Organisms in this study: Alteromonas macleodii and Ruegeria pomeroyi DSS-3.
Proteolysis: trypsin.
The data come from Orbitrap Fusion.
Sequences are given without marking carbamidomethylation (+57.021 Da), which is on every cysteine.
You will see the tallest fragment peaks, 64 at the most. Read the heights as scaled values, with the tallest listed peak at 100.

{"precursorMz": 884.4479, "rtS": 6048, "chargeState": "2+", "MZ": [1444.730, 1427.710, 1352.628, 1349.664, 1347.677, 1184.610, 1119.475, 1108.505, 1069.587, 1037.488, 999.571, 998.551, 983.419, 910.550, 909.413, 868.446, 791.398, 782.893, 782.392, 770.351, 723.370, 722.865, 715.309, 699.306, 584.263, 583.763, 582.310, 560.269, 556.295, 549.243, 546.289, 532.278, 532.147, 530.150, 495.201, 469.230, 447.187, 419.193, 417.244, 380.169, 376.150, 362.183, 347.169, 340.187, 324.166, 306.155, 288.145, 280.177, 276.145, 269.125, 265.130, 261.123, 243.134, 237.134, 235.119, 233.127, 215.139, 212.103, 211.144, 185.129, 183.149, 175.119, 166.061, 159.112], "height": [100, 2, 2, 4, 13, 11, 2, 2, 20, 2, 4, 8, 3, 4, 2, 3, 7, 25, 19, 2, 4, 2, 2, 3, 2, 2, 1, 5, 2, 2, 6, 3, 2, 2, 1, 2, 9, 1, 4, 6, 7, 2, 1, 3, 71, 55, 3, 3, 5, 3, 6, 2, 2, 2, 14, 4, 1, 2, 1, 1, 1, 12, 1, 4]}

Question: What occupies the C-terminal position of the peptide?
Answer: R = arginine.

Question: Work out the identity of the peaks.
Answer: 175.119: y1+, 417.244: y3+, 546.289: y4+, 998.551: y8+, 1069.587: y9+, 1184.610: y10+, 1347.677: y11+, 1444.730: y12+, 722.865: y12++, 791.398: y13++, 324.166: b3+, 699.306: b6+, 770.351: b7+, 868.446: y7-NH3+, 1427.710: y12-NH3+, 782.392: y13-H2O++, 306.155: b3-H2O+, 159.112: a2+, 183.149: int(LP-CO), 185.129: int(AL), 211.144: int(LP), 215.139: int(LE-CO), 233.127: int(PY-CO), 235.119: int(HP), 237.134: int(VH), 243.134: int(LE), 261.123: int(PY), 340.187: int(PLE), 376.150: int(PYD), 447.187: int(PYDA), 469.230: int(PLEE), 560.269: int(PYDAL), 582.310: int(PLEEL), 782.893: y13-H2O++ M+1

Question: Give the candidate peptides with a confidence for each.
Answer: SVHPYDALPLEELER - 0.99

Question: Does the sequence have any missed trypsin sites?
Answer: No missed sites.

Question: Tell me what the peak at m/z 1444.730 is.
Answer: Identity of m/z 1444.730: y12+ - the last 12 residues (PYDALPLEELER), charge 1+.

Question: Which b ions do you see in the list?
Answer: b3, b6 and b7.